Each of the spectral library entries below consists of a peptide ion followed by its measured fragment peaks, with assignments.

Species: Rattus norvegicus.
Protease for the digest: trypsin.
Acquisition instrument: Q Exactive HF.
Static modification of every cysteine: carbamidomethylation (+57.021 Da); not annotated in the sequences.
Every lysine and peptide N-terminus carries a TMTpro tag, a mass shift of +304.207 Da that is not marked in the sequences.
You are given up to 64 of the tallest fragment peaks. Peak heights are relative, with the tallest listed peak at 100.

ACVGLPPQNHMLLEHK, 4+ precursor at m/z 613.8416
110.071	70	Imm-H
115.087	7	?
116.016	6	?
120.081	14	?
136.076	22	?
159.092	13	?
175.119	14	?
200.139	14	?
215.139	6	?
226.118	8	int(PQ)
228.134	8	?
230.170	39	?
232.177	6	?
233.180	14	?
305.214	39	whole tag
323.225	22	?
348.257	10	a1
376.252	39	b1
388.289	18	?
393.278	10	?
418.299	8	?
440.283	6	?
445.273	10	?
451.320	82	y1
477.221	7	int(PQNH)
504.310	10	?
505.331	5	?
508.287	14	a2
534.323	8	?
536.282	66	b2
574.273	17	int(PPQNH)
580.362	6	?
586.412	9	?
588.379	39	y2
608.261	6	int(PQNHM)
635.350	19	b3
685.420	8	?
692.372	100	b4
699.412	6	y3-H2O
705.312	15	int(PPQNHM)
717.422	13	y3
721.343	9	int(PQNHML)
734.401	7	?
777.462	18	a5
799.495	5	?
805.455	26	b5
819.402	7	?
830.506	15	y4
834.430	6	?
863.443	9	?
943.590	12	y5
1040.545	6	?
1060.525	10	?
1066.651	11	?
1069.663	9	?
1072.673	7	?
1074.630	9	y6
1212.697	12	?
1253.643	14	?
1375.699	10	?
1550.844	19	y10
1629.868	7	?
1647.895	16	y11
1682.924	24	?
Confidence: secure, 99%

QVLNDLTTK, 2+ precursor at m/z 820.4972
110.071	11	?
175.119	3	?
230.170	9	?
232.177	2	?
233.180	4	?
305.214	8	whole tag
323.225	2	?
388.288	3	?
404.283	3	?
405.280	3	a1
418.298	2	?
433.273	20	b1
440.283	3	?
451.320	14	y1
491.221	4	?
504.347	3	a2
517.367	2	?
532.341	14	b2
552.368	11	y2
577.341	2	?
579.379	2	?
605.336	2	?
605.402	2	?
645.426	10	b3
653.415	11	y3
672.427	2	?
680.430	3	?
691.453	2	?
707.398	2	?
719.445	10	?
766.500	13	y4
776.502	2	?
792.498	4	?
793.515	2	?
807.526	2	?
809.484	2	?
811.493	3	precursor-H2O++
874.495	23	b5
881.527	6	y5
952.454	2	?
987.580	9	b6
995.570	10	y6
1045.546	6	?
1064.541	2	?
1088.629	8	b7
1108.655	10	y7
1132.580	4	?
1171.665	3	b8-H2O
1189.676	4	b8
1207.722	8	y8
1234.645	3	?
1245.668	2	?
1335.781	3	?
1407.819	2	?
1410.827	4	?
1429.746	2	?
1461.834	6	?
1465.848	9	?
1478.852	31	?
1483.869	55	?
1595.965	2	?
1603.951	2	?
1622.962	6	?
1639.987	100	precursor
Confidence: secure, 99%